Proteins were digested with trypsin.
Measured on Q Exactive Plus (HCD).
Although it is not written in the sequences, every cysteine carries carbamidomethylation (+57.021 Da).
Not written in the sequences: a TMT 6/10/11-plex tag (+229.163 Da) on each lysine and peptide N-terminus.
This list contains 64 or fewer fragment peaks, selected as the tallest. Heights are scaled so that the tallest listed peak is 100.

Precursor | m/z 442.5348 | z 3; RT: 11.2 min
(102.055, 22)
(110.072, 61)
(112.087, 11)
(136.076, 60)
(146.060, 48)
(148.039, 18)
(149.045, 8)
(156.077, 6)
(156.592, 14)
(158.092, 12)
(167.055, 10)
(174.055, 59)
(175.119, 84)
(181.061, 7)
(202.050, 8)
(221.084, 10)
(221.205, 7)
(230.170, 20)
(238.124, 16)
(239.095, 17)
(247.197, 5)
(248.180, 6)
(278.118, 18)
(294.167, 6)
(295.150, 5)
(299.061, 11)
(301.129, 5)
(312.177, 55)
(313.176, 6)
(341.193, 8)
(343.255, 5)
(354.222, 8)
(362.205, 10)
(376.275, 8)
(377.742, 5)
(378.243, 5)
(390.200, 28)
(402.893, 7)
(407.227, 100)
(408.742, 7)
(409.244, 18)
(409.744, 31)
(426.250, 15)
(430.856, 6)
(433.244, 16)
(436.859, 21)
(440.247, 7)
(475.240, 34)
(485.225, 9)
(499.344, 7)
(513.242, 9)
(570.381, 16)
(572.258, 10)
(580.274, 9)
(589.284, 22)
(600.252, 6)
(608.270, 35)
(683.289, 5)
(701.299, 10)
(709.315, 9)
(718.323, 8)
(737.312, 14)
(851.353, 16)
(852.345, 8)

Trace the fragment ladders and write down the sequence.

Precursor (3+) at m/z 442.5348: neutral mass 1324.583 Da.

Stepping through the y ions from the C-terminus, beginning from water plus a proton (19.018):
y1 175.119: +156.101 = R
y2 312.177: +137.058 = H
y3 475.240: +163.063 = Y
y4 589.284: +114.044 = N
y5 718.323: +129.039 = E
Beyond the last y ion, up to the whole peptide (MH+): 607.27 = a gap (residues unknown)

Beginning at a proton (1.007), read the b ions from the N-terminus:
b1 390.200: +389.193 = C(+57.02) with the terminal +229.16
b? 608.270: +218.070 = perhaps A + M(+15.99), or M + S (order unknown)
b? 737.312: +129.042 = E
b? 851.353: +114.041 = N
How far from the last b ion to MH+ minus water? 456.23 = a gap (residues unknown)

From these steps alone: C[218.070 Da]ENYHR.

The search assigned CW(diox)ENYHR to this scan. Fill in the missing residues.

The gap of 218.070 is W(diox), calculated 218.069.
Its calculated mass is 1324.582 Da, and the precursor gives 1324.583.

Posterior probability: 90%
Marked peaks:
mz,ion
102.055,imm. E
110.072,imm. H
112.087,imm. R-NH3
136.076,imm. Y
156.592,y_2++
158.092,y_1-NH3+
175.119,y_1+
230.170,whole tag
238.124,y_3++
294.167,y_2-H2O+
301.129,YH internal
312.177,y_2+
362.205,a_1+
390.200,b_1+
436.859,precursor-NH3+++
475.240,y_3+
572.258,y_4-NH3+
580.274,a_2+
589.284,y_4+
608.270,b_2+
701.299,y_5-NH3+
709.315,a_3+
718.323,y_5+
737.312,b_3+
851.353,b_4+